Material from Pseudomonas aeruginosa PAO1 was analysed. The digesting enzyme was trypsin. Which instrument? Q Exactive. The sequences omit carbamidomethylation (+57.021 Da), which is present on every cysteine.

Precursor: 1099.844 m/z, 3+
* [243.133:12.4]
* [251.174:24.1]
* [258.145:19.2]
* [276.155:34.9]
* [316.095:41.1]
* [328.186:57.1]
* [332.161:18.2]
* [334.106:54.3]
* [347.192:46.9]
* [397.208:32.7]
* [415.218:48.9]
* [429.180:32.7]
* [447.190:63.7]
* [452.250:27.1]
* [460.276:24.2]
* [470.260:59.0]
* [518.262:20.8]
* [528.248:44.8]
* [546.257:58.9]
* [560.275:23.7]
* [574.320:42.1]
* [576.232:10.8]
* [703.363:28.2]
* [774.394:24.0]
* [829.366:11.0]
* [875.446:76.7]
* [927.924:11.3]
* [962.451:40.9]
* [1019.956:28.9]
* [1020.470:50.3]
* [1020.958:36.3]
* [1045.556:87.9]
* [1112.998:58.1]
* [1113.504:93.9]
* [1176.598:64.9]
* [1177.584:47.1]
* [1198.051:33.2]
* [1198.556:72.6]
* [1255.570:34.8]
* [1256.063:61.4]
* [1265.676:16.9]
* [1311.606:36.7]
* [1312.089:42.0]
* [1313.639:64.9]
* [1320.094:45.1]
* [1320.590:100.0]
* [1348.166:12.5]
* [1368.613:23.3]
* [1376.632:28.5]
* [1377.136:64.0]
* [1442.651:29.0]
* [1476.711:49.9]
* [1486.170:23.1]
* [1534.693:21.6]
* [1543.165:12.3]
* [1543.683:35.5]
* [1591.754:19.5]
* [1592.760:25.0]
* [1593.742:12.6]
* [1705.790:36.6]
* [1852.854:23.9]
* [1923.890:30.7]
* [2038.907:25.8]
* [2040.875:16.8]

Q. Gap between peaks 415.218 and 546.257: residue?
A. With a residue mass of 131.040, methionine (M) matches the gap of 131.039.

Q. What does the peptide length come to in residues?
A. 29 residues long.

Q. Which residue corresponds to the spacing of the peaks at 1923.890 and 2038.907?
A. The gap comes to 115.017. The residue that fits is aspartate (D), residue mass 115.027.

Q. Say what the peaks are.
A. internal-IE 243.133; y2-H2O 258.145; y2 276.155; internal-DSM-H2O 316.095; b3 328.186; internal-DSM 334.106; y3 347.192; b4-H2O 397.208; b4 415.218; internal-DSMI 447.190; y4 460.276; a5 518.262; b5-H2O 528.248; b5 546.257; y5 574.320; y6 703.363; y7 774.394; y8 875.446; y17²⁺ 962.451; y18²⁺ 1019.956; y10 1045.556; y19²⁺ 1112.998; y19²⁺ M+1 1113.504; y11 1176.598; y21²⁺ 1198.051; y21²⁺ M+1 1198.556; y22²⁺ 1255.570; y22²⁺ M+1 1256.063; y12 1313.639; y23²⁺ 1320.094; y23²⁺ M+1 1320.590; y24²⁺ 1376.632; y24²⁺ M+1 1377.136; y13 1476.711; y27-NH3²⁺ 1534.693; y27²⁺ 1543.165; y14 1591.754; y14 M+1 1592.760; y15 1705.790; y16 1852.854; y17 1923.890; y18 2038.907

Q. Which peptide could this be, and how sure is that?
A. LVDSMIEDGLWDAFNDYHMGITAENLAEK
Certainty: 99%

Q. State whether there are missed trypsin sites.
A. Zero.

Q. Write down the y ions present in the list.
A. y2, y3, y4, y5, y6, y7, y8, y10, y11, y12, y13, y14, y15, y16, y17, y18, y19, y21, y22, y23, y24 and y27.

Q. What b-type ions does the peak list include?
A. b3, b4 and b5.